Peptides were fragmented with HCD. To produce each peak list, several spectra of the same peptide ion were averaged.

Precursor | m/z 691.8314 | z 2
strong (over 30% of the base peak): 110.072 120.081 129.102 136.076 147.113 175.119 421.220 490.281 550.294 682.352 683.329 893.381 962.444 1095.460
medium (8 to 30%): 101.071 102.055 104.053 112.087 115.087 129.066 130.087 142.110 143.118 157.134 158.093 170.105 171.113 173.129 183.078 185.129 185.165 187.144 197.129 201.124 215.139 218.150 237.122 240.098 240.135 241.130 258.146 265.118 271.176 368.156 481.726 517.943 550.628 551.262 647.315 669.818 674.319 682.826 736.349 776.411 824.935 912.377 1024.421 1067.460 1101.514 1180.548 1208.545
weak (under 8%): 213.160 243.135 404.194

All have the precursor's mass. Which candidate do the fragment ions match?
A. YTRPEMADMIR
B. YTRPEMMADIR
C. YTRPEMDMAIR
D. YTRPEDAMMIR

C. Number of matched b and y ions: 9 for A, 9 for B, 12 for C and 10 for D.

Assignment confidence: 0.99
Peak identities: 102.055: Imm-E, 104.053: Imm-M, 112.087: Imm-R-NH3, 136.076: Imm-Y, 157.134: int. AI-CO, 158.093: y1-NH3, 175.119: y1, 185.129: int. AI, 237.122: a2, 265.118: b2, 271.176: y2-NH3, 404.194: b3-NH3, 421.220: b3, 481.726: y8++, 490.281: y4, 551.262: y9-NH3++, 647.315: b5, 682.826: precursor-H2O++, 683.329: precursor-H2O++ isotope, 736.349: y6, 893.381: b7, 962.444: y8, 1024.421: b8, 1067.460: a9, 1095.460: b9, 1101.514: y9-NH3, 1180.548: a10, 1208.545: b10